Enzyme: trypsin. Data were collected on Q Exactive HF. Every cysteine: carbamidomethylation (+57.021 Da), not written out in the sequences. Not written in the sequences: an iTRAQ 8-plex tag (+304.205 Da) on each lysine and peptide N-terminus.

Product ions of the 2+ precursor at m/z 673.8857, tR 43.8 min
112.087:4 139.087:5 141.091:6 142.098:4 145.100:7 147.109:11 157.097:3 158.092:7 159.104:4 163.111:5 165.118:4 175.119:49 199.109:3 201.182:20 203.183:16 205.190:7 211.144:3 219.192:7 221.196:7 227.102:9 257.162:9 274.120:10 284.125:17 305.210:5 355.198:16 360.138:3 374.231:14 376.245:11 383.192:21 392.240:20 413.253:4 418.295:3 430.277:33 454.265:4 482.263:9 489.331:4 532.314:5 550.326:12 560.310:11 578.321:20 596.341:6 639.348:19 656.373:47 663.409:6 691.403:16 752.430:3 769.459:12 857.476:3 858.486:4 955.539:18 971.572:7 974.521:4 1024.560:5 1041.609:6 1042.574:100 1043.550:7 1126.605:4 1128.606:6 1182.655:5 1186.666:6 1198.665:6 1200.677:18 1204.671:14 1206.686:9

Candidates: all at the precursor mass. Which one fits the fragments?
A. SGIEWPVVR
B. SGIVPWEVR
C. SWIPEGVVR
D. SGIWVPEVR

Answer: C
Matching b and y ions: 5 for A, 3 for B, 9 for C and 3 for D.

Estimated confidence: very strong
Assignments:
175.119: y1
656.373: y6
430.277: y4
383.192: internal PEGV
578.321: b2
392.240: b1
639.348: y6-NH3
955.539: y8
284.125: internal PEG
691.403: b3
550.326: a2
769.459: y7
560.310: b2-H2O
482.263: internal PEGVV
257.162: y2-NH3
158.092: y1-NH3
663.409: a3
112.087: imm. R-NH3
974.521: b6
413.253: y4-NH3
752.430: y7-NH3